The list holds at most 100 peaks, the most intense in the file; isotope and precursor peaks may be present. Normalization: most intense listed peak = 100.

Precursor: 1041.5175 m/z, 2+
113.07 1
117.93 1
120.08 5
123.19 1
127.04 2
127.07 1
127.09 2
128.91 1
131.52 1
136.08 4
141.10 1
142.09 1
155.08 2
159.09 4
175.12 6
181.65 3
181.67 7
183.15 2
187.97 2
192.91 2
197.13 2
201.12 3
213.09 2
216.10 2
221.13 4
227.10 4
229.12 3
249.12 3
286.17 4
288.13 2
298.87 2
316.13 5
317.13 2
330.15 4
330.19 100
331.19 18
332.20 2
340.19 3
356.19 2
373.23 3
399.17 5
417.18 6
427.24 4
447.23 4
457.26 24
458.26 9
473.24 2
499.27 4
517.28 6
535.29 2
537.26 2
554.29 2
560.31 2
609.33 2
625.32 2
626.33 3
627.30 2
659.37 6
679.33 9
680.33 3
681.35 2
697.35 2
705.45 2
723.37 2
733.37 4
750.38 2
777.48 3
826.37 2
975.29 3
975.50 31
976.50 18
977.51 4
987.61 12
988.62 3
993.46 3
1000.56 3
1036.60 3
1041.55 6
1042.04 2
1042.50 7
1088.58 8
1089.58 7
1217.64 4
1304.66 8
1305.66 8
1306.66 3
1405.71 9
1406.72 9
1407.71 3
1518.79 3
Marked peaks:
y1: 175.12
y4: 447.23
y5: 560.31
y6: 750.38
y8: 975.50
y9: 1088.58
y10: 1217.64
y10²⁺: 609.33
y11: 1304.66
y12: 1405.71
y13: 1518.79
b2: 316.13
b3: 417.18
y6-NH3: 733.37
b3-H2O: 399.17
a2: 288.13
int ELP: 340.19
F immonium: 120.08
W immonium: 159.09
b2+i: 317.13
y8+i: 976.50
y8+2i: 977.51
y9+i: 1089.58
y11+i: 1305.66
y11+2i: 1306.66
y12+i: 1406.72
y12+2i: 1407.71
Potential peptides:
1) WETFLTSELPQW[Trp->Kynurenin]LSANR, probability 0.90
Modifications: oxidation to kynurenine on W12
Theoretical neutral mass: 2081.0218 Da
Share of listed intensity explained: 33%
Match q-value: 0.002
Protein match: Diacylglycerol acyltransferase/mycolyltransferase Ag85B (fbpB, P9WQP1)
Location: 137-153
Species: Mycobacterium tuberculosis
Measured neutral mass: 2081.020 Da
Residues the ladder does not order: W1-E2, P10-Q11, S14-N16

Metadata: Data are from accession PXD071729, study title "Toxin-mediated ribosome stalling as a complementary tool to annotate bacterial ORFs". The biological material was derived from Mycobacterium tuberculosis H37Rv. Protein digestion was performed with trypsin. Instrument used: Orbitrap Eclipse.